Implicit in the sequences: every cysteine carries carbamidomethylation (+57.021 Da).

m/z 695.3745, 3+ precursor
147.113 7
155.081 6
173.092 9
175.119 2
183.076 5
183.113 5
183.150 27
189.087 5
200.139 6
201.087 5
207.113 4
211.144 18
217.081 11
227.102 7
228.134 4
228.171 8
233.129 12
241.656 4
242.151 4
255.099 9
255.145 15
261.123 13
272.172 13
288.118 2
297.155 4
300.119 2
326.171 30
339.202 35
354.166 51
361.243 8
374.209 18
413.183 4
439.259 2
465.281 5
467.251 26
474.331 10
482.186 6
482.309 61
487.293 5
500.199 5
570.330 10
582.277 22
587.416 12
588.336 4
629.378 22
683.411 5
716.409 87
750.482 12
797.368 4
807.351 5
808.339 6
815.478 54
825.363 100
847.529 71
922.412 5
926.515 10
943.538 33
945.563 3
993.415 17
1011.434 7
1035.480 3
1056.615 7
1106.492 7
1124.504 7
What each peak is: 147.113 [y1+] | 361.243 [y3+] | 474.331 [y4+] | 587.416 [y5+] | 750.482 [y6+] | 847.529 [y7+] | 201.087 [b2+] | 288.118 [b3+] | 1011.434 [b9+] | 1124.504 [b10+] | 183.076 [b2-H2O+] | 500.199 [b5-H2O+] | 993.415 [b9-H2O+] | 1106.492 [b10-H2O+] | 173.092 [a2+]
Best match: EASETYSKDLLPYLLTLK
Reliability: confident
Mods: none; Elemental formula: C96H154N20O31; Monoisotopic mass: 2083.1089 Da; Mass error: -3.5 ppm; Bond coverage: 10 of 17; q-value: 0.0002; Precursor neutral mass: 2083.102 Da; Order not shown by the fragments: E1-A2, E4-D9, T16-L17

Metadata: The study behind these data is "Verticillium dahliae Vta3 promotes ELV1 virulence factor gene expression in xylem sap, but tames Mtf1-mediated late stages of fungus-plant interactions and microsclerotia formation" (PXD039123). Biological source: Verticillium dahliae JR2. The proteins had been digested by trypsin. Measurements were performed with Q Exactive HF as the instrument. Peaks come from MaxQuant's processed lists, in which most multiply charged fragments are given as 1+.